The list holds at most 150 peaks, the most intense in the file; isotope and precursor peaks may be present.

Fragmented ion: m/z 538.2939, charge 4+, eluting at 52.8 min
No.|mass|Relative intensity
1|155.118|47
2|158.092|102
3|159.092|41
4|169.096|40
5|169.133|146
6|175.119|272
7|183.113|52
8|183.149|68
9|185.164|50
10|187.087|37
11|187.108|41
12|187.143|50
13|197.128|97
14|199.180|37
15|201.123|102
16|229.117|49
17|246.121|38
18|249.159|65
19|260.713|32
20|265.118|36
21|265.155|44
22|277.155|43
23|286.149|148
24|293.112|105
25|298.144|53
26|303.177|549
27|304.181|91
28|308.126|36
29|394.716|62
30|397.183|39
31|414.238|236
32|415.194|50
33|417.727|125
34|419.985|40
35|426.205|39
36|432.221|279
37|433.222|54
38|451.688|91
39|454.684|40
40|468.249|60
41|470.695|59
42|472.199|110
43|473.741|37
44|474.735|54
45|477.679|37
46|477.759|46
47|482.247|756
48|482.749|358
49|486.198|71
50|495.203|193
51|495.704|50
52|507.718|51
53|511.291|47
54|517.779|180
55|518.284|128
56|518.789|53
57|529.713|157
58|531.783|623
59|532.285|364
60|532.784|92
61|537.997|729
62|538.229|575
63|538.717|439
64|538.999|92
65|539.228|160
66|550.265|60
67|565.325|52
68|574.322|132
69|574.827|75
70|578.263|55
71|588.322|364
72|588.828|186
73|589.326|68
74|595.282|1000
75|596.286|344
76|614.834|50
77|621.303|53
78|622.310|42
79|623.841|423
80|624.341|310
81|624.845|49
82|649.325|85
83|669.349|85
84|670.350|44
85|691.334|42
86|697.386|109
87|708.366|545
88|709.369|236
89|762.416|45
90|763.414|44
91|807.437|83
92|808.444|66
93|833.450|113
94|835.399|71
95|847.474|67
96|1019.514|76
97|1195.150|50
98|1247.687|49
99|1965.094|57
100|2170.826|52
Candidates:
  KVADPSVHEVLAPVIYEQR: 99%
Modifications: none
Calculated monoisotopic mass: 2149.1532 Da
Bond coverage: 14 of 18
Measured neutral mass: 2149.146 Da
Residues whose order the peaks leave open: K1-D4, S6-V7
Ions assigned: y1 at 175.119; y2 at 303.177; y3 at 432.221; y4 at 595.282; y4(2+) at 298.144; y5 at 708.366; y6 at 807.437; b4 at 414.238; b5 at 511.291; b7 at 697.386; b8(2+) at 417.727; b9(2+) at 482.247; b10(2+) at 531.783; b11(2+) at 588.322; b12(2+) at 623.841; y1-NH3 at 158.092; y2-NH3 at 286.149; y3-NH3 at 415.194; y4-NH3 at 578.263; y5-NH3 at 691.334; b12-H2O(2+) at 614.834; int AP at 169.096; int PV-CO at 169.133; int SV at 187.108; int PV at 197.128; int EV-CO at 201.123; int EV at 229.117; int IY-CO at 249.159; int YE-CO at 265.118; int IY at 277.155; int YE at 293.112; int PSVHE at 550.265; y2+i at 304.181; y3+i at 433.222; b9(2+)+i at 482.749; b10(2+)+i at 532.285; b10(2+)+2i at 532.784; b11(2+)+i at 588.828; b11(2+)+2i at 589.326; y4+i at 596.286; b12(2+)+i at 624.341; b12(2+)+2i at 624.845; y5+i at 709.369; y6+i at 808.444

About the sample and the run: Enzyme used for proteolysis: trypsin. Setup: Q Exactive, HCD.